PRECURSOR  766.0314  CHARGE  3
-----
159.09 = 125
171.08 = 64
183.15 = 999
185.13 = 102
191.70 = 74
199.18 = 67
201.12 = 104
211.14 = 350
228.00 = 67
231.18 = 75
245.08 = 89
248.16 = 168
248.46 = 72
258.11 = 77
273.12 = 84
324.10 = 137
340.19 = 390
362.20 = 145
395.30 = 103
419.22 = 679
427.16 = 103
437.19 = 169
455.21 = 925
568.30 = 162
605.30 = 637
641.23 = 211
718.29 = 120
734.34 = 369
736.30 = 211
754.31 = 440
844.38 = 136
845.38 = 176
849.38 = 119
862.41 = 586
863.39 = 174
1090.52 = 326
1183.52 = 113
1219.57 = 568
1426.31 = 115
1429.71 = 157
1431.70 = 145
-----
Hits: {"TSEC[Carbamidomethyl]YIIPIEDIQEWGNTK": 0.99}
Modifications: carbamidomethylation on C4
Mass error: -0.2 ppm
Cleavages seen: 11 of 18
Residues whose order the peaks leave open: T1-Y5, P8-I9, D11-I12, T18-K19
What each peak is:
-----
159.09 = 125 [imm. W]
171.08 = 64 [b2-H2O]
183.15 = 999 [int IP-CO]
185.13 = 102 [?]
191.70 = 74 [?]
199.18 = 67 [?]
201.12 = 104 [?]
211.14 = 350 [int IP]
228.00 = 67 [?]
231.18 = 75 [?]
245.08 = 89 [int ED]
248.16 = 168 [y2]
248.46 = 72 [?]
258.11 = 77 [int QE]
273.12 = 84 [?]
324.10 = 137 [int C[Carbamidomethyl]Y]
340.19 = 390 [int PIE]
362.20 = 145 [y3]
395.30 = 103 [?]
419.22 = 679 [y4]
427.16 = 103 [?]
437.19 = 169 [int C[Carbamidomethyl]YI]
455.21 = 925 [int PIED]
568.30 = 162 [int PIEDI]
605.30 = 637 [y5]
641.23 = 211 [b5]
718.29 = 120 [?]
734.34 = 369 [y6]
736.30 = 211 [b6-H2O]
754.31 = 440 [b6]
844.38 = 136 [y7-H2O]
845.38 = 176 [y7-NH3]
849.38 = 119 [b7-H2O]
862.41 = 586 [y7]
863.39 = 174 [?]
1090.52 = 326 [y9]
1183.52 = 113 [?]
1219.57 = 568 [y10]
1426.31 = 115 [?]
1429.71 = 157 [y12]
1431.70 = 145 [?]
-----

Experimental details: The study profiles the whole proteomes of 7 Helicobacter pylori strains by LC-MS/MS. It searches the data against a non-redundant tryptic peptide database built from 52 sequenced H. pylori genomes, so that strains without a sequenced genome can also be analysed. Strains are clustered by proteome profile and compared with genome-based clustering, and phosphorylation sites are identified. Bacterial cell lysates digested with trypsin, with phosphopeptide analysis; LC-MS/MS on Q Exactive and TripleTOF 5600 instruments. Conditions of this sample: organism: Helicobacter pylori. Digestion protease: trypsin.